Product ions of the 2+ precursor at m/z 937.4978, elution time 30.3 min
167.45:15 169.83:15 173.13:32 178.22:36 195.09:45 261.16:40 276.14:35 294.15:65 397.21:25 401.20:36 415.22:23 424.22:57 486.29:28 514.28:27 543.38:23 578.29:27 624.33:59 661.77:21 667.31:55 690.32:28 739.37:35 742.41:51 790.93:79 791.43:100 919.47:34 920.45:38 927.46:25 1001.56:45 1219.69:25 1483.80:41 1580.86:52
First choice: HGVPPPC[Carbamidomethyl]KPLASASISQK - highly likely, 90%
PTMs: carbamidomethylation on C7; Elemental formula: C82H136N24O24S; Theoretical neutral mass: 1872.9880 Da; Precursor error: -3.7 ppm; Explained intensity: 42%; Backbone bonds with an ion: 5 of 17; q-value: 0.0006; Protein match: Tyrosine-protein phosphatase non-receptor type 23 (PTPN23, Q9H3S7); Protein positions: 1460-1477; Protein's organism: Homo sapiens; Precursor neutral mass: 1872.981 Da; Order taken from the database: H1-G2, P5-K8, P9-L10, A11-K18
Identified fragments:
167.45 15 ?
169.83 15 ?
173.13 32 ?
178.22 36 ?
195.09 45 b2
261.16 40 ?
276.14 35 b3-H2O
294.15 65 b3
397.21 25 ?
401.20 36 ?
415.22 23 ?
424.22 57 ?
486.29 28 ?
514.28 27 ?
543.38 23 ?
578.29 27 ?
624.33 59 ?
661.77 21 ?
667.31 55 ?
690.32 28 ?
739.37 35 ?
742.41 51 y14^2
790.93 79 y15^2
791.43 100 y8
919.47 34 ?
920.45 38 ?
927.46 25 ?
1001.56 45 y10
1219.69 25 ?
1483.80 41 y14
1580.86 52 y15

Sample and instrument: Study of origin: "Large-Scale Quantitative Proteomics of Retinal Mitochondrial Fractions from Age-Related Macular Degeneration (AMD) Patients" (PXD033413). Material from Homo sapiens was analysed. Experimental condition: material: retinal pigment epithelium, organelle-enriched fraction; clinical group: early AMD (Minnesota Grading System stage 2). Cleavage enzyme: trypsin. Spectra from Orbitrap Fusion Lumos.